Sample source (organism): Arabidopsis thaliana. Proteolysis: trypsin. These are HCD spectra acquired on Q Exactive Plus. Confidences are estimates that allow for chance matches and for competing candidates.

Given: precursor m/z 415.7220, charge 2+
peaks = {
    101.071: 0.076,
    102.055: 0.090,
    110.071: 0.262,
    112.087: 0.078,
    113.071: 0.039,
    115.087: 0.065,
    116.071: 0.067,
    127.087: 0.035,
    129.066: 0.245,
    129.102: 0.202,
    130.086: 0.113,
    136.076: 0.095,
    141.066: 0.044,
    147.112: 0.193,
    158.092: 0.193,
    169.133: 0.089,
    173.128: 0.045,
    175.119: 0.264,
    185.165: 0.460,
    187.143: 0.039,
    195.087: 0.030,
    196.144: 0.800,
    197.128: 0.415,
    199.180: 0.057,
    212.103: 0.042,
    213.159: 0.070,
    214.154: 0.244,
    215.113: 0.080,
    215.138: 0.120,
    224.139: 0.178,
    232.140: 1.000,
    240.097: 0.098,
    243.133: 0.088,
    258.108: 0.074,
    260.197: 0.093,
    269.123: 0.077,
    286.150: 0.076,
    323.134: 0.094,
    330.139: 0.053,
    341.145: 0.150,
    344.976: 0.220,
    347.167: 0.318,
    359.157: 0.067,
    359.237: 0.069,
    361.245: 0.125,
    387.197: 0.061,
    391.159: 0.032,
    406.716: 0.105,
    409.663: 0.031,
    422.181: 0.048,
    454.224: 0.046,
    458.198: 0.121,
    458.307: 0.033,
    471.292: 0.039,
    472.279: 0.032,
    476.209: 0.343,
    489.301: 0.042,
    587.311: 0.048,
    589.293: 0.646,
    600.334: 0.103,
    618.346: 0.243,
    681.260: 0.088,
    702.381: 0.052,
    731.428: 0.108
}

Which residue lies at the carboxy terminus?
Arginine, R.

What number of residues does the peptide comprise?
Peptide length = 7 residues.

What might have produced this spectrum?
QILEDGR, 99%

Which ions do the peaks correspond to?
101.071 is a1; 102.055 is immonium E; 112.087 is immonium R-NH3; 158.092 is y1-NH3; 175.119 is y1; 214.154 is a2; 215.113 is y2-NH3; 224.139 is b2-H2O; 232.140 is y2; 330.139 is y3-NH3; 347.167 is y3; 406.716 is parent-H2O++; 458.198 is y4-H2O; 476.209 is y4; 589.293 is y5; 702.381 is y6